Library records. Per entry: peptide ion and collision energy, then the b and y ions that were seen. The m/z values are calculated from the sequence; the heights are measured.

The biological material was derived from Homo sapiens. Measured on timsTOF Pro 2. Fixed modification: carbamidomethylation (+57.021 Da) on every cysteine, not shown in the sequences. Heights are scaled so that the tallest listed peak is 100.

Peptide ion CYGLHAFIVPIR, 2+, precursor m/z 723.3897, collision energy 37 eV
- 385.2558 (48) y3
- 494.2068 (17) b4
- 744.4767 (36) y6
- 815.5138 (100) y7
- 1158.5764 (16) b10
- 1271.6605 (78) b11

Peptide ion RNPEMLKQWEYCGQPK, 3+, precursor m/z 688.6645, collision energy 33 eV
- 244.1656 (58) y2
- 271.1513 (21) b2
- 376.6734 (50) y6^2+
- 429.2456 (15) y4
- 435.2367 (9) b7^2+
- 497.2467 (54) b4
- 499.2660 (45) b8^2+
- 589.2762 (17) y5
- 592.3057 (35) b9^2+
- 628.2872 (28) b5
- 656.8270 (30) b10^2+
- 662.3112 (52) y10^2+
- 741.3712 (100) b6
- 752.3396 (17) y6
- 869.4662 (41) b7
- 881.3822 (33) y7
- 897.4211 (20) y14^2+
- 910.9140 (33) b14^2+
- 997.5248 (38) b8
- 1067.4615 (39) y8
- 1183.6041 (28) b9
- 1195.5200 (40) y9

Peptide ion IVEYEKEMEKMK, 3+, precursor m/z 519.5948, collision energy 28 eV
- 278.1533 (76) y2
- 406.2483 (74) y3
- 462.2381 (77) y7^2+
- 526.7594 (56) y8^2+
- 608.2910 (52) y9^2+
- 666.3314 (74) y5
- 672.8123 (84) y10^2+
- 722.3466 (65) y11^2+
- 795.3739 (50) y6
- 923.4689 (100) y7
- 1052.5115 (63) y8
- 1215.5748 (16) y9

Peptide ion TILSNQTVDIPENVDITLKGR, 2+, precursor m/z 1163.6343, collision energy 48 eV
- 415.2551 (100) b4
- 657.3566 (56) b6
- 687.4512 (49) y6
- 1085.5837 (58) b10
- 1241.6848 (64) y11
- 1524.7904 (22) b14

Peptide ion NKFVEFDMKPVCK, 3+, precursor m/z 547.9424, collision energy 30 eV
- 307.1435 (100) y2
- 316.1834 (72) y5^2+
- 381.7037 (47) y6^2+
- 390.2136 (52) b3
- 406.2119 (79) y3
- 489.2820 (57) b4
- 503.2646 (100) y4
- 512.7513 (30) y8^2+
- 577.2726 (13) y9^2+
- 618.3246 (58) b5
- 626.8069 (13) y10^2+
- 631.3596 (43) y5
- 700.3411 (53) y11^2+
- 762.4001 (24) y6
- 765.3930 (27) b6
- 877.4270 (34) y7
- 1024.4955 (53) y8
- 1139.5554 (24) b9
- 1153.5381 (15) y9
- 1252.6064 (24) y10

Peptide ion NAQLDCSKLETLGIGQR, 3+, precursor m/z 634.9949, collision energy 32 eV
- 314.1459 (33) b3
- 360.1990 (100) y3
- 530.3045 (16) y5
- 630.7981 (17) b11^2+
- 643.3886 (19) y6
- 681.3639 (32) y12^2+
- 702.2875 (16) b6
- 738.8774 (49) y13^2+
- 744.4363 (70) y7
- 795.4194 (40) y14^2+
- 873.4789 (81) y8
- 894.9673 (60) y16^2+
- 986.5629 (33) y9

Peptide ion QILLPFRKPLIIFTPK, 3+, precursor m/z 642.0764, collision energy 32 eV
- 244.1656 (91) y2
- 345.2133 (15) y3
- 355.2340 (33) b3
- 464.7969 (100) y8^2+
- 492.2816 (91) y4
- 605.3657 (69) y5
- 680.4292 (72) y11^2+
- 728.9556 (79) y12^2+
- 785.4976 (67) y13^2+
- 842.0396 (61) y14^2+
- 898.5817 (31) y15^2+
- 928.5866 (67) y8
- 996.6353 (16) b8
- 1056.6816 (57) y9

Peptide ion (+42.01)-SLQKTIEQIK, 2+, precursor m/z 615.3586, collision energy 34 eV
- 260.1969 (50) y2
- 371.1925 (85) b3
- 517.2980 (12) y4
- 600.3351 (92) b5
- 630.3821 (30) y5
- 713.4192 (23) b6
- 731.4298 (13) y6
- 970.5204 (39) b8
- 1083.6045 (100) b9

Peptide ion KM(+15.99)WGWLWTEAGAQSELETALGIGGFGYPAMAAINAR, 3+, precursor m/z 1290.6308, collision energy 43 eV
- 360.1990 (47) y3
- 473.2831 (13) y4
- 544.3202 (31) y5
- 615.3573 (63) y6
- 681.8186 (15) b11^2+
- 746.3978 (13) y7
- 783.3983 (40) y16^2+
- 839.9403 (80) y17^2+
- 875.4589 (100) y18^2+
- 914.4877 (15) y9
- 925.9827 (13) y19^2+
- 945.9458 (73) b16^2+
- 1004.4811 (15) b7
- 1077.5510 (52) y10
- 1096.5095 (13) b19^2+
- 1134.5724 (35) y11
- 1155.0834 (56) y23^2+
- 1181.5623 (29) b21^2+
- 1238.1042 (48) b22^2+
- 1266.6150 (36) b23^2+
- 1295.1257 (41) b24^2+
- 1368.6599 (13) b25^2+
- 1395.6838 (13) y14
- 1433.7057 (27) y29^2+
- 1478.7024 (36) b27^2+
- 1527.2288 (81) b28^2+
- 1565.7893 (31) y16